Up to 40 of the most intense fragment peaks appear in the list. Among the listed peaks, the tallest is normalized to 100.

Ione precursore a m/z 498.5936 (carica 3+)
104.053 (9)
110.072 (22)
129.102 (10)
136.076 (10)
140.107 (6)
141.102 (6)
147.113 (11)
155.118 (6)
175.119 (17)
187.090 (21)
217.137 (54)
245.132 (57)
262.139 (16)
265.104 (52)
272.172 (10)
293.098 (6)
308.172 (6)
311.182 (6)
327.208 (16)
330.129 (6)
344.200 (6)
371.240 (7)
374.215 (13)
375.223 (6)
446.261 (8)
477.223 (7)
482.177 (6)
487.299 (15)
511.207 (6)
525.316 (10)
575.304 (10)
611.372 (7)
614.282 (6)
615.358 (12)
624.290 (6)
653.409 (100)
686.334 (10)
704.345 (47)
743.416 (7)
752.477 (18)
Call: QLAGLVADYYQPR, 30%; else QVIETM(+15.99)RSSLADK, 10%
The evidence is split between these peptides.
Fragment assignments under the best match:
175.119,y1
272.172,y2
653.409,b7
136.076,immonium Y

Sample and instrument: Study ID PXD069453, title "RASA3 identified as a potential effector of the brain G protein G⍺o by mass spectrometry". Sample source (organism): Mus musculus. Experimental condition: material: whole brain lysate immunoprecipitate; treatment: anti-Gαo IP, GDP; dose: 100 µM nucleotide; extract: gel plug in-gel tryptic digest. The protein sample was treated with trypsin for digestion. MS2 spectra: HCD, acquired on Q Exactive Plus.